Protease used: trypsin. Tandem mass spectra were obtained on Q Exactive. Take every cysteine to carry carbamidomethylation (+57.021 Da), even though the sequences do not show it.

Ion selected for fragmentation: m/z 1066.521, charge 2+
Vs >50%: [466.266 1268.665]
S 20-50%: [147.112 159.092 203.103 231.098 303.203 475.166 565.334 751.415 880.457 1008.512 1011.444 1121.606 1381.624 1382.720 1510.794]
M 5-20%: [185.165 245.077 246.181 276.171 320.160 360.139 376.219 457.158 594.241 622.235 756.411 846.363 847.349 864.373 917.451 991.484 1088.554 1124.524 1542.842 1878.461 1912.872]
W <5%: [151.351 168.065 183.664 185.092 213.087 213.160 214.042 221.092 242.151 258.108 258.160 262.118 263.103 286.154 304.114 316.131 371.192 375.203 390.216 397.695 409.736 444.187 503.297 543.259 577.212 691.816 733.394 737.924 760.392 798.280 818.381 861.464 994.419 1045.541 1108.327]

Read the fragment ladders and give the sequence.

Neutral mass 2131.027 Da (precursor m/z 1066.521, 2+).

For the y series, read from the C-terminus and start from water plus a proton (19.018):
y1 147.112: +128.094 = K
y2 246.181: +99.069 = V
y3 303.203: +57.022 = G
y4 466.266: +163.063 = Y
y5 565.334: +99.068 = V
y6 751.415: +186.081 = W
y7 880.457: +129.042 = E
y8 1008.512: +128.055 = Q
y9 1121.606: +113.094 = L/I
y10 1268.665: +147.059 = F
y11 1382.720: +114.055 = N
From the final y ion to the full peptide (MH+): 749.31 = a gap that this step does not resolve

The b-ion series, read from the N-terminus, with a start of 1.007 (one proton):
b2 231.098: +230.091 = a gap consistent with E + T, or M + V
b3 360.139: +129.041 = E
b4 475.166: +115.027 = D
b5 622.235: +147.069 = F
b7 864.373: +242.138 = a gap consistent with E + L/I, or K + N
b8 1011.444: +147.071 = F
b9 1124.524: +113.080 = L/I
b11 1381.624: +257.100 = a gap consistent with A + W, or C(+57.02) + P, or E + Q

The complement of y 1382.720 lies 128.09 from b 622.235: K

What the steps support is [230.091]EDFKNFLQEWVYGVK; they leave the rest open. L is written for L/I.

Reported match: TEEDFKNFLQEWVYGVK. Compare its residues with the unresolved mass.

- TE: calculated 230.090, observed 230.091
Its calculated mass is 2131.026 Da, and the precursor gives 2131.027.

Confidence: 0.99
Identified fragments: y1 (147.112) | imm W (159.092) | a2 (203.103) | b2-H2O (213.087) | internal-YG (221.092) | b2 (231.098) | internal-LQ (242.151) | internal-ED (245.077) | y2 (246.181) | internal-QE (258.108) | internal-WV-CO (258.160) | internal-NF (262.118) | internal-DF (263.103) | internal-FK (276.171) | internal-WV (286.154) | y3 (303.203) | internal-EW (316.131) | internal-VYG (320.160) | b3 (360.139) | internal-LQE (371.192) | internal-NFL (375.203) | internal-FKN (390.216) | internal-QEW (444.187) | b4-H2O (457.158) | y4 (466.266) | b4 (475.166) | internal-KNFL (503.297) | internal-QEWV (543.259) | y5 (565.334) | a5 (594.241) | b5 (622.235) | y6 (751.415) | b7-H2O (846.363) | b7-NH3 (847.349) | b7 (864.373) | y7 (880.457) | y8-NH3 (991.484) | b8-NH3 (994.419) | y8 (1008.512) | b8 (1011.444) | y9 (1121.606) | b9 (1124.524) | y10 (1268.665) | b11 (1381.624) | y11 (1382.720) | y12 (1510.794)